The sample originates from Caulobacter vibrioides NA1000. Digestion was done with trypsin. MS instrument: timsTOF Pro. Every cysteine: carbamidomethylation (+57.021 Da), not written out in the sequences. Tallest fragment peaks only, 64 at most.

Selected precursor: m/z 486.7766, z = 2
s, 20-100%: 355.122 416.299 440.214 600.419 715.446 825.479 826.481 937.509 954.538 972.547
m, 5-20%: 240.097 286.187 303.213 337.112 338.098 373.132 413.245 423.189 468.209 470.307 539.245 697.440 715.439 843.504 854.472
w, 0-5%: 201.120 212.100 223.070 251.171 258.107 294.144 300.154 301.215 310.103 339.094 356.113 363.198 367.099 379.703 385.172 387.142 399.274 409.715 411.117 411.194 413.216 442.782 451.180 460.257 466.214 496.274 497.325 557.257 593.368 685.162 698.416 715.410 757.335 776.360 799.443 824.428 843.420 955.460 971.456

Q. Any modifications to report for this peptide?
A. Modifications to report: none.

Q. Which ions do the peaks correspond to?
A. 303.213 = y2 | 416.299 = y3 | 600.419 = y5 | 715.446 = y6 | 843.504 = y7 | 258.107 = b2 | 373.132 = b3 | 557.257 = b5 | 286.187 = y2-NH3 | 399.274 = y3-NH3 | 470.307 = y4-NH3 | 697.440 = y6-H2O | 698.416 = y6-NH3 | 826.481 = y7-NH3 | 240.097 = b2-H2O | 355.122 = b3-H2O | 356.113 = b3-NH3 | 468.209 = b4-H2O | 539.245 = b5-H2O | 972.547 = precursor | 300.154 = internal DIA

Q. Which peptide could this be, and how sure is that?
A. EQDIAIKR (0.99)

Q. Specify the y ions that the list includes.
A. y2, y3, y5, y6 and y7.

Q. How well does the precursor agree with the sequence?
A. Theoretical m/z 486.7773; mass error -1.4 ppm.